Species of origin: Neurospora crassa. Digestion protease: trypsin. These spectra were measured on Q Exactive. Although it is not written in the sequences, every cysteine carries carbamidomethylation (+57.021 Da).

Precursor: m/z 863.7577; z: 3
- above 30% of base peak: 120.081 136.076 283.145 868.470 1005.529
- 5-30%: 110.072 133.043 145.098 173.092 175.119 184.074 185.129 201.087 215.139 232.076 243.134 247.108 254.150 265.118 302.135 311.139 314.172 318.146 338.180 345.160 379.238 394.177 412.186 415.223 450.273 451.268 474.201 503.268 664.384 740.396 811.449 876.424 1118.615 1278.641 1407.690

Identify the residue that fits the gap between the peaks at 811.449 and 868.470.
With a residue mass of 57.021, glycine (G) matches the gap of 57.021.

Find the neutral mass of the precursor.
(m/z − 1.00728) × 3 = 2588.251 Da.

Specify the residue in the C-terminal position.
Arginine (R).

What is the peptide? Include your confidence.
FYTAELLCALECLHGFNVIYR
Match probability: 99%

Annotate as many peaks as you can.
imm. H at 110.072; imm. F at 120.081; imm. C(cam) at 133.043; imm. Y at 136.076; internal TA-CO at 145.098; internal TA at 173.092; y1+ at 175.119; internal AL at 185.129; internal AE at 201.087; internal EL-CO at 215.139; internal CA at 232.076; internal EL at 243.134; internal YT-H2O at 247.108; internal YT at 265.118; a2+ at 283.145; internal TAE at 302.135; b2+ at 311.139; internal AEL at 314.172; y2+ at 338.180; internal LCA at 345.160; b3-H2O+ at 394.177; b3+ at 412.186; internal TAEL at 415.223; y3+ at 451.268; internal CALE at 474.201; y8++ at 503.268; y5+ at 664.384; y6+ at 811.449; y7+ at 868.470; y14++ at 876.424; y8+ at 1005.529; y9+ at 1118.615; y10+ at 1278.641; y11+ at 1407.690

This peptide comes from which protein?
non-specific serine/threonine protein kinase (stk-50, Q7RVX6), residues 397 to 417.

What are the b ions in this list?
b2 and b3.

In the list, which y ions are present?
y1, y2, y3, y5, y6, y7, y8, y9, y10, y11 and y14.